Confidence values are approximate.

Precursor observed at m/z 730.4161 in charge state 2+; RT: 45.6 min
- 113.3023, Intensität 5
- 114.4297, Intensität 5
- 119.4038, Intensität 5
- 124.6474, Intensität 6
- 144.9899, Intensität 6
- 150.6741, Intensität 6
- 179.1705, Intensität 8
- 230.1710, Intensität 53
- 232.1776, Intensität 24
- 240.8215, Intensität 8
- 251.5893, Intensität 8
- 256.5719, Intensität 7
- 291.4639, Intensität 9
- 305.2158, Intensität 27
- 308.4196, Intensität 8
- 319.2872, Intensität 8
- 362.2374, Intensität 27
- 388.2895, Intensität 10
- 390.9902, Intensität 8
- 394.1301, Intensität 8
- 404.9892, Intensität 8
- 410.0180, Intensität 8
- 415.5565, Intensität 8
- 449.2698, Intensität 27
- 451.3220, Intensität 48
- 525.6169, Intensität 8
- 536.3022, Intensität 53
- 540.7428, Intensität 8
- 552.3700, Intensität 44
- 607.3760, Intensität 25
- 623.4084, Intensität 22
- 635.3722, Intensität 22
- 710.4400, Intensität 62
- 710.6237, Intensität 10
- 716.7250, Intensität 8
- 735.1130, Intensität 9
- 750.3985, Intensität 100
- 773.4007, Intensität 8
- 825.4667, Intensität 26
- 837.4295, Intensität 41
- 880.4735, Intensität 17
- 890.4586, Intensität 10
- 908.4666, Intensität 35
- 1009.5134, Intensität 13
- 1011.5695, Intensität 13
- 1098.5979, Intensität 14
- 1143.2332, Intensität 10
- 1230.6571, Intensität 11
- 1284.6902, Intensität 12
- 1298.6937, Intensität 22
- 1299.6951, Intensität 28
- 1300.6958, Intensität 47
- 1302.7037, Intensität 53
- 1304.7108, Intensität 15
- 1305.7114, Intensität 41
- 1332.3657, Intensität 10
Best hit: [+304.2071]-GSSVDSATK[+304.2071]
Conf.: almost certain
Chemical formula: C49[13C]14H108N12[15N]4O22
Calculated mass: 1458.8175 Da
Precursor mass error: +0.1 ppm
Share of listed intensity explained: 55%
Backbone bonds with an ion: 8 of 8
Taxon: Mus musculus
Stretches of unproven order: none
Ions assigned: 750.3985 [b5+], 710.4400 [y4+], 536.3022 [b3+], 451.3220 [y1+], 552.3700 [y2+], 837.4295 [b6+], 908.4666 [b7+], 362.2374 [b1+], 305.2158 [tag ion], 449.2698 [b2+], 825.4667 [y5+], 607.3760 [a4+], 623.4084 [y3+], 635.3722 [b4+], 880.4735 [a7+], 1098.5979 [y8+], 1009.5134 [b8+], 1011.5695 [y7+], 890.4586 [b7-H2O+]

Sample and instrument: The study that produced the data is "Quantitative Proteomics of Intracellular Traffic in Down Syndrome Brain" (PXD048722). Origin (species): Mus musculus. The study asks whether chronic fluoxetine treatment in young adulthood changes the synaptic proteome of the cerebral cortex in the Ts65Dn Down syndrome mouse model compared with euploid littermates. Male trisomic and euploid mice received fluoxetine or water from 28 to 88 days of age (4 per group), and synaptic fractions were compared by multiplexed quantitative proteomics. Sample conditions: strain: Ts65Dn x B6C3F1 offspring; material: cerebral cortex synaptic fraction; extract: Triton-insoluble synaptic fraction. The enzyme used for digestion was trypsin. Instrument of acquisition: Orbitrap Fusion.